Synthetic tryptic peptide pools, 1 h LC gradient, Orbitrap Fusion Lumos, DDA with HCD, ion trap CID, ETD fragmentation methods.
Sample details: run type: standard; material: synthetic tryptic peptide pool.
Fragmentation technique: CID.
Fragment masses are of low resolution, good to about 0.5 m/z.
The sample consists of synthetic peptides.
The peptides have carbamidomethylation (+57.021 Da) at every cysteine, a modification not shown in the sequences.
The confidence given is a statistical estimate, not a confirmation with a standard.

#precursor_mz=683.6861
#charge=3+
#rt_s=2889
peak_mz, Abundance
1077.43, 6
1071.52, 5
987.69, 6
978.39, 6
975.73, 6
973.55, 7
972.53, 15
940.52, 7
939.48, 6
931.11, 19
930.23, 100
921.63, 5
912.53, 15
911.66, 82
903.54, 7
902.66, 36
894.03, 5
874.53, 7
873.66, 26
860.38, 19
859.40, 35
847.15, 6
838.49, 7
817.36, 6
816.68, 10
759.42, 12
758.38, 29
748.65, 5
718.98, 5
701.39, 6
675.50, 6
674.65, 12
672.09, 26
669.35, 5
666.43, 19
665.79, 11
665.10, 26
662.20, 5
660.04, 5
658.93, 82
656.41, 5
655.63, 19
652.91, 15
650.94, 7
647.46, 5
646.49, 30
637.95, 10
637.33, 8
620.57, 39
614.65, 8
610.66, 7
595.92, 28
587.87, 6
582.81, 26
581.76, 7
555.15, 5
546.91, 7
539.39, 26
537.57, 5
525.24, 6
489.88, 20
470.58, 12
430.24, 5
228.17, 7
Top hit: VQEQQHLDVLTGFHLLDG
P(correct): 0.99
Modifications: none
Calculated mass: 2048.0327 Da
Precursor neutral mass: 2048.036 Da
Specificity: one end was not made by the enzyme
Ions assigned: b16²⁺ at 930.23, y16²⁺ at 911.66, b17³⁺ at 658.93, b16³⁺ at 620.57, y16-H2O²⁺ at 902.66, y8 at 859.40, b11²⁺ at 646.49, y7 at 758.38, b10²⁺ at 595.92, b15³⁺ at 582.81, b15²⁺ at 873.66, b9²⁺ at 539.39, b8²⁺ at 489.88, y8 isotope at 860.38, y9 at 972.53, b12²⁺ at 674.65, y7 isotope at 759.42, b12-H2O²⁺ at 665.79, b2 at 228.17, y9 isotope at 973.55, y6 at 701.39, y15²⁺ at 847.15, y17²⁺ at 975.73, b9 at 1077.43, b17²⁺ at 987.69, b8 at 978.39, y8²⁺ at 430.24, y13²⁺ at 718.98, b13²⁺ at 748.65, y10 at 1071.52